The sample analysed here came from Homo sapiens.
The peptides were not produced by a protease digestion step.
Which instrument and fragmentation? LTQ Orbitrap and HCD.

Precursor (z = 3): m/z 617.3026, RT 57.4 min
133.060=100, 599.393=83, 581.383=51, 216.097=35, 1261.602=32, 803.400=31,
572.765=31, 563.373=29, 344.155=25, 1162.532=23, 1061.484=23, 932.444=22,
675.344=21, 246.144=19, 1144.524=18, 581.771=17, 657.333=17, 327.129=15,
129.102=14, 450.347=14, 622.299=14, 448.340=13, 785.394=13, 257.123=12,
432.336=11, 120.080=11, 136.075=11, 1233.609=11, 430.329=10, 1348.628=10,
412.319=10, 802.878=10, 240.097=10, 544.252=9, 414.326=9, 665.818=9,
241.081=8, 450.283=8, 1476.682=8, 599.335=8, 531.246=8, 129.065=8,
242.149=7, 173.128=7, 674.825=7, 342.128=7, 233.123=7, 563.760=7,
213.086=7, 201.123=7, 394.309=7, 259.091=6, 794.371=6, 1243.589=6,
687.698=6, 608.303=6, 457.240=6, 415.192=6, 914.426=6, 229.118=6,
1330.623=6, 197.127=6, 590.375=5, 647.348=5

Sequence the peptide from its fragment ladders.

The precursor at m/z 617.3026 with charge 3+ has a neutral mass of 1848.886 Da.

b ladder (N-terminus first), start = proton (1.007):
b2 259.091: +258.084 = tentatively E + E
b3 415.192: +156.101 = R
b5 675.344: +260.152 = perhaps F + L/I (order unknown)
b6 803.400: +128.056 = Q
b7 932.444: +129.044 = E
b8 1061.484: +129.040 = E
b9 1162.532: +101.048 = T
b10 1261.602: +99.070 = V
b11 1348.628: +87.026 = S
b12 1476.682: +128.054 = Q
Delta mass, final b ion to full peptide (MH+ minus water): 355.20 = residues left unassigned

What the steps support is <258.084>R<260.152>QEETVSQ<355.20>; they leave the rest open.

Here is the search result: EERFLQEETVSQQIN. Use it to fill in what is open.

258.084 Da is EE, whose residues add up to 258.085.
260.152 Da is FL, whose residues add up to 260.152.
355.20 Da is QIN, whose residues add up to 355.186.
Peptide mass: 1848.885 Da (calculated).

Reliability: 99%
Fragment ions: 133.060 is y1 +N, 246.144 is y2 +I, 259.091 is b2 +EE, 415.192 is b3 +R, 675.344 is b5 +FL, 803.400 is b6 +Q, 932.444 is b7 +E, 1061.484 is b8 +E, 531.246 is b8++, 1162.532 is b9 +T, 581.771 is b9++, 1261.602 is b10 +V, 1348.628 is b11 +S, 674.825 is b11++, 1476.682 is b12 +Q, 802.878 is b13++ +Q, 229.118 is y2-NH3, 241.081 is b2-H2O, 544.252 is b4-H2O, 657.333 is b5-H2O, 785.394 is b6-H2O, 914.426 is b7-H2O, 1144.524 is b9-H2O, 572.765 is b9-H2O++, 1243.589 is b10-H2O, 622.299 is b10-H2O++, 1330.623 is b11-H2O, 665.818 is b11-H2O++, 794.371 is b13-NH3++, 647.348 is a5, 1233.609 is a10, 173.128 is int(TV-CO), 201.123 is int(TV), 216.097 is int(SQ), 242.149 is int(LQ), 257.123 is int(QQ), 344.155 is int(SQQ), 457.240 is int(SQQI), 120.080 is imm F